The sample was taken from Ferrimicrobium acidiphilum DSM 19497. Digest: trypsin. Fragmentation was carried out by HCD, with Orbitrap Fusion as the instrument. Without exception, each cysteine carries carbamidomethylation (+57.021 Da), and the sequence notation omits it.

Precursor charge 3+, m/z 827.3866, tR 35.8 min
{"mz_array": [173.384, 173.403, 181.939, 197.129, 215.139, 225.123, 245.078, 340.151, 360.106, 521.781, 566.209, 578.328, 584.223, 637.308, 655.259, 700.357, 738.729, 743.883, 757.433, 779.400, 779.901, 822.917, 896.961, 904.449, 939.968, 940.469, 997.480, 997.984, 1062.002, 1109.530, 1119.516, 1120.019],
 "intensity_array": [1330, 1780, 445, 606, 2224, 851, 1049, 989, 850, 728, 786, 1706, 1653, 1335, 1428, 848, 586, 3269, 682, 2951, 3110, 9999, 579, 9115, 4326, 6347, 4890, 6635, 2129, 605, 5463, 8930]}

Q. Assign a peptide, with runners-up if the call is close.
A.
1) ELDEDAYSASEDLGIN[Deamidated]LSRPER, probability 95%

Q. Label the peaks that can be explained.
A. 215.139: a(2) | 225.123: b(2)-H2O | 245.078: DE internal | 340.151: b(3)-H2O | 360.106: DED internal | 578.328: y(10)²⁺ | 584.223: b(5)-H2O | 655.259: b(6)-H2O | 743.883: y(13)²⁺ | 757.433: y(6) | 779.400: y(14)²⁺ | 779.901: y(14)²⁺+i | 822.917: y(15)²⁺ | 904.449: y(16)²⁺ | 939.968: y(17)²⁺ | 940.469: y(17)²⁺+i | 997.480: y(18)²⁺ | 997.984: y(18)²⁺+i | 1062.002: y(19)²⁺ | 1119.516: y(20)²⁺ | 1120.019: y(20)²⁺+i

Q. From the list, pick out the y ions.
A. y6, y10, y13, y14, y15, y16, y17, y18, y19 and y20.

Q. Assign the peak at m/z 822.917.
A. For m/z 822.917, the assignment is y(15)²⁺: the last 15 residues (SASEDLGINLSRPER), charge 2+.

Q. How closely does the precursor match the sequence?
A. The calculated m/z equals 827.3856; accordingly, the error equals +1.2 ppm.